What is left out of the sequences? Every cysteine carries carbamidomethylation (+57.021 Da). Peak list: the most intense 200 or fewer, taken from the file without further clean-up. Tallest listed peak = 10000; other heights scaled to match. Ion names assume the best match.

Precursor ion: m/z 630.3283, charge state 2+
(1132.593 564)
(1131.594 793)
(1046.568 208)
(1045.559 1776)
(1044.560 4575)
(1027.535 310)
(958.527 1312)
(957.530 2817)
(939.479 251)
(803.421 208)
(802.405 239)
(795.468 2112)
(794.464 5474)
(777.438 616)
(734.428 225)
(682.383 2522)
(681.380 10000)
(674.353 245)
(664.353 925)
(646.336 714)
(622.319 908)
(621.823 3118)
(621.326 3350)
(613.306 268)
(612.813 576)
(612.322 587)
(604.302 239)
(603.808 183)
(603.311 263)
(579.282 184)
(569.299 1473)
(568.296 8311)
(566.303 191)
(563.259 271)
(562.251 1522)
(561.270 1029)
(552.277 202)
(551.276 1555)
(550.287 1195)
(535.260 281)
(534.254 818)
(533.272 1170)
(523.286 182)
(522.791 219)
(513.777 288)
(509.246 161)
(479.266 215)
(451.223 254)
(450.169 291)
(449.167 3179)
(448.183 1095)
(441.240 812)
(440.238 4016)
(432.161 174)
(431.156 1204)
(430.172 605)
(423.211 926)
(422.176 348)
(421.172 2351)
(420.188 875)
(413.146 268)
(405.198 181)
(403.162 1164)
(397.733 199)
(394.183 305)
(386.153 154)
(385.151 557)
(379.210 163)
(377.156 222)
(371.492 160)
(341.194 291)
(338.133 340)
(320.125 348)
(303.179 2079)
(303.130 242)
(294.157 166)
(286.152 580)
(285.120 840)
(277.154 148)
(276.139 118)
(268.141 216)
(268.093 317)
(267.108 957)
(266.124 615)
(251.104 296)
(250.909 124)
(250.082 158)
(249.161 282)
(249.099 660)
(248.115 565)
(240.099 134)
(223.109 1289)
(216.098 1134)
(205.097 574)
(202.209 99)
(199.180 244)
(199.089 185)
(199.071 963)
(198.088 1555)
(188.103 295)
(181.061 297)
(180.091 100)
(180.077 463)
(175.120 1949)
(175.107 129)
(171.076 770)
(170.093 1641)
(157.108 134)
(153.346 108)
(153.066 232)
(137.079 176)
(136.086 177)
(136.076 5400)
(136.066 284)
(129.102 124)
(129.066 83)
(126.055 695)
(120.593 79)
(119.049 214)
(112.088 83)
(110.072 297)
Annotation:
y1 +R 175.12
y2 +Q 303.18
y3 +H 440.24
y4 +Q 568.30
y5 +I 681.38
y5^2+ 341.19
y6 +L 794.46
y6^2+ 397.73
y7 +Y 957.53
y7^2+ 479.27
y8 +S 1044.56
y9 +S 1131.59
y9^2+ 566.30
b2 +QS 216.10
b3 +S 303.13
b5 +YL 579.28
y1-H2O 157.11
y2-NH3 286.15
y3-NH3 423.21
y4-H2O 550.29
y5-NH3 664.35
y6-NH3 777.44
y8-NH3 1027.54
y8-H2O^2+ 513.78
b2-H2O 198.09
b2-NH3 199.07
b3-H2O 285.12
b4-H2O 448.18
b4-NH3 449.17
b5-H2O 561.27
b5-NH3 562.25
b6-H2O 674.35
b7-H2O 802.41
b8-H2O 939.48
a2 188.10
prec-H2O^2+ 621.33
int. SY-CO 223.11
int. YL-CO 249.16
int. SY 251.10
int. QH 266.12
int. YL 277.15
int. SSY-H2O 320.13
int. SSY 338.13
int. IQH 379.21
int. QHQ 394.18
int. SSYL 451.22
immonium H 110.07
immonium R-NH3 112.09
immonium Y 136.08
immonium Y isotope 137.08
y3 isotope 441.24
b4-NH3 isotope 450.17
b5-NH3 isotope 563.26
y4 isotope 569.30
prec-H2O^2+ isotope 621.82
prec-H2O^2+ 2nd isotope 622.32
y5 isotope 682.38
y6 isotope 795.47
y7 isotope 958.53
y8 isotope 1045.56
y8 2nd isotope 1046.57
y9 isotope 1132.59
First choice: QSSYLIQHQR - very strong
Calculated mass: 1258.6418 Da | Precursor mass error: +0.2 ppm | Matched intensity: 77% | Species: Homo sapiens

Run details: Origin (species): Homo sapiens. Ion dissociation was performed by HCD.